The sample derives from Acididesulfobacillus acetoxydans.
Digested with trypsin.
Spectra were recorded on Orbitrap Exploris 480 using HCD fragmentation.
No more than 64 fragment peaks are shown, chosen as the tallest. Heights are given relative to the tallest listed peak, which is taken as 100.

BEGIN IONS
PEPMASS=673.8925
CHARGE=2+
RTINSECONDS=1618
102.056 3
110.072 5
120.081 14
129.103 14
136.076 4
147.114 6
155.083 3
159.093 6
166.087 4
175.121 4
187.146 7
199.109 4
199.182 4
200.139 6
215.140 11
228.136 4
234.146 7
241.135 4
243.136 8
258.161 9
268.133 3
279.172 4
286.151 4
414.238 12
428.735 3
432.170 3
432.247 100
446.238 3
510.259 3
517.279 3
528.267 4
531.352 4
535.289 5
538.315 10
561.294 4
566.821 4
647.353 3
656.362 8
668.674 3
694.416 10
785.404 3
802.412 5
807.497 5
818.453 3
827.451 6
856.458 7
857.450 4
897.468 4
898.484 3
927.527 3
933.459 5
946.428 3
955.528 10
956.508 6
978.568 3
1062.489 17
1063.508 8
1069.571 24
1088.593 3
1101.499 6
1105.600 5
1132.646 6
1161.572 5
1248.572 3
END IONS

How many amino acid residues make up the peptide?
13 amino acid residues.

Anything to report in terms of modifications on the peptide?
No, nothing to report.

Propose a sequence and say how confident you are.
1. ITGPGNIYVTLAK - 0.99

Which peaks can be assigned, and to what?
- y1 +K, 147.114
- y5, 531.352
- y6 +Y, 694.416
- y7 +I, 807.497
- y9 +GN, 978.568
- y10^2+ +P, 538.315
- y11 +G, 1132.646
- y11^2+, 566.821
- b2 +IT, 215.140
- y1-H2O, 129.103
- y2-H2O, 200.139
- b9-NH3, 898.484
- a2, 187.146
- immonium Y, 136.076

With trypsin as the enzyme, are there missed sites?
There are none.

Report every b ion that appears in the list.
b2.